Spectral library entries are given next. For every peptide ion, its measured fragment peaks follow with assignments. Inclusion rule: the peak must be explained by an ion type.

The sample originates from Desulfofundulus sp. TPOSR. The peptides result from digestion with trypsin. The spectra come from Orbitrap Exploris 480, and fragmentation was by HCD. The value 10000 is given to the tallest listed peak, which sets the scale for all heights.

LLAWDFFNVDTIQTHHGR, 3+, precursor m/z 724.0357
120.0819 2898 imm(F)
159.0922 3569 imm(W)
199.1813 10000 a2
227.1769 7930 b2
232.1416 1890 y2
298.2155 2822 b3
369.2013 1761 y3
607.3088 2108 y5
639.3171 2300 y11++
712.8604 2003 y12++
735.3706 3315 y6
786.4053 2295 y13++
835.3873 1798 y14-NH3++
843.9091 3645 y14++
848.4639 1901 y7
936.9470 4185 y15++
949.4886 2482 y8
972.4598 1989 y16++
972.9700 3987 y16++ isotope
1064.5239 3997 y9
Certainty: confident, 99%